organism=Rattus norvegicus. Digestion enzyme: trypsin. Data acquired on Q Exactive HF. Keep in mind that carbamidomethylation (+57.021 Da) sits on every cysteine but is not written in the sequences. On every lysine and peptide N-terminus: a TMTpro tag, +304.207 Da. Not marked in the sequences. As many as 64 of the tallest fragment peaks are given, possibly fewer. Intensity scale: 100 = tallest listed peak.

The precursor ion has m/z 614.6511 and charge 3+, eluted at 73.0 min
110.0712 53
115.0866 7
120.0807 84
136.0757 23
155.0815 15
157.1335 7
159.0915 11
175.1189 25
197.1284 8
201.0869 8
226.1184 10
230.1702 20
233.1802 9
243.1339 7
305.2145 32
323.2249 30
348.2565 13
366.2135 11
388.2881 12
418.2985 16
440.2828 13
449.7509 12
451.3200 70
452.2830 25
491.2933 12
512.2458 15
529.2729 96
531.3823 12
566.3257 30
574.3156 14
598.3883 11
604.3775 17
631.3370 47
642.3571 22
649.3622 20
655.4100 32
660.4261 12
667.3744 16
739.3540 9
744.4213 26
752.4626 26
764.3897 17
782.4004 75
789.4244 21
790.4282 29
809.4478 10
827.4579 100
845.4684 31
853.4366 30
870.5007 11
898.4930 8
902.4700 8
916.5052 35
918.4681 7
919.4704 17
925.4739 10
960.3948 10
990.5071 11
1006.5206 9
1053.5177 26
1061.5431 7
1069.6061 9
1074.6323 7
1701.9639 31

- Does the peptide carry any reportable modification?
  No.

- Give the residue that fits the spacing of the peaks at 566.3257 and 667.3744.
  Gap of 101.0487 observed, consistent with residue mass 101.0477 for threonine (T).

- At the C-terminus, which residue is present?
  Arginine, symbol R.

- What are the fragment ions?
  y1	175.1189
y4	529.2729
y5	642.3571
y6	789.4244
y7	918.4681
b1	452.2830
b2	566.3257
b3	667.3744
b4	782.4004
b5	853.4366
b7	1053.5177
y4-NH3	512.2458
b3-H2O	649.3622
b4-H2O	764.3897
imm F	120.0807
whole tag	305.2145

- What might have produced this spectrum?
  FNTDAAEFIPQER
How sure: high

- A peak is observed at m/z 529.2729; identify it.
  Peak m/z 529.2729 -> y4: the last 4 residues (PQER), charge 1+.